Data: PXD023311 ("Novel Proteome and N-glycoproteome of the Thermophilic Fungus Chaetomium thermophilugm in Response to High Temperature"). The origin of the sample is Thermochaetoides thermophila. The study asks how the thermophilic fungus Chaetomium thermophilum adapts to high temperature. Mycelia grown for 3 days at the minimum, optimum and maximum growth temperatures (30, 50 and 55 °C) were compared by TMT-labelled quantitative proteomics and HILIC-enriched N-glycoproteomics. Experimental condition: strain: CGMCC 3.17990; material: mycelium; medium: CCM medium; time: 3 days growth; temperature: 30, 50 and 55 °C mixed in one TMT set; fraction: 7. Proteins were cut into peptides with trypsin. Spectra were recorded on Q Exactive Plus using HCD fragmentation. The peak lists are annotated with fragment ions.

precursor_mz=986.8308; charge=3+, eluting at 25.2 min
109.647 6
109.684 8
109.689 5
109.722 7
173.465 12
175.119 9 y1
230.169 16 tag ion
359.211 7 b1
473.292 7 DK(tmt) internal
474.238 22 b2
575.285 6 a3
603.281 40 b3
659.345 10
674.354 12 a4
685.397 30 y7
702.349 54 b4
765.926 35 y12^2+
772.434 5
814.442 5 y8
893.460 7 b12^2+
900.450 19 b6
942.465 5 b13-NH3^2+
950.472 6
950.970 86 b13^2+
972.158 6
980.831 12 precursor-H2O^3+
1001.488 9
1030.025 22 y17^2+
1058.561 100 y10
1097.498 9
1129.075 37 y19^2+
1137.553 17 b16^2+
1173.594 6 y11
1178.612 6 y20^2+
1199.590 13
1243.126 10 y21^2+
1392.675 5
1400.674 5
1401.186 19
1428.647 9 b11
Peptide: (tmt)-EDEVPTPC(cam)GVDK(tmt)DPFEPLATGAR
Est. probability: 0.99
PTMs: a TMT 6/10/11-plex tag on the N-terminus, carbamidomethylation on C8 and a TMT 6/10/11-plex tag on K12
Precursor error: -4.7 ppm
Matched intensity: 82%
Backbone bonds with an ion: 11 of 22
From protein: Uncharacterized protein (CTHT_0003820, G0RZQ7)
Position in protein: 199-221
Species: Chaetomium thermophilum
Order not shown by the fragments: P5-T6, P7-D11, P14-F15, P17-A22